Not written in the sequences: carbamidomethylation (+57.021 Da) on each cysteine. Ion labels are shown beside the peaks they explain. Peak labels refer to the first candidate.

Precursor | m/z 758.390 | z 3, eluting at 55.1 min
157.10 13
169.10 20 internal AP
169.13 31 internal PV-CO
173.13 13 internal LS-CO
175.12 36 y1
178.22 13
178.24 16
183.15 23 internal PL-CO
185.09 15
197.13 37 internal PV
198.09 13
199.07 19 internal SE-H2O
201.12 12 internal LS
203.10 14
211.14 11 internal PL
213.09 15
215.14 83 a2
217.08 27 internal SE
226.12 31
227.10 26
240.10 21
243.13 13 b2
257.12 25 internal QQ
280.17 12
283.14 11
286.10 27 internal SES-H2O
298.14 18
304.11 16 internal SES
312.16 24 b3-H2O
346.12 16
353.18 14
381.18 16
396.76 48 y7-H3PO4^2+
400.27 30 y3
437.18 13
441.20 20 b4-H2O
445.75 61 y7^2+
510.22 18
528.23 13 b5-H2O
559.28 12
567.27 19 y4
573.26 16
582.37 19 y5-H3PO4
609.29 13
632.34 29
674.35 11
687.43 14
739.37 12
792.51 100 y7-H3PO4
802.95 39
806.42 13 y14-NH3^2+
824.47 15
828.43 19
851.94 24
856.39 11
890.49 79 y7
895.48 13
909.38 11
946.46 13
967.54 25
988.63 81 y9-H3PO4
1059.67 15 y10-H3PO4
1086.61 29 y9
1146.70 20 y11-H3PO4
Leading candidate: ELSESVQQQSAPVPLIS(+79.97)PKR [0.90]
PTMs: phosphorylation on S17; Monoisotopic mass: 2272.1464 Da; Cleavages seen: 6 of 19; Protein: Protein kinase C binding protein 1 (Zmynd8, Q80Y82)

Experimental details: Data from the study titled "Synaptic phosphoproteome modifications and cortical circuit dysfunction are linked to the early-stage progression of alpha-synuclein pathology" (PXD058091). The sample material stems from Mus musculus. Sample details: strain: C57; material: sensorimotor cortex homogenate; treatment: alpha-synuclein preformed fibrils; time: 3 months post-injection; extract: phosphopeptide enrichment (PolyMAC). The digest was prepared with trypsin. Acquisition details: instrument Orbitrap Fusion Lumos, fragmentation HCD.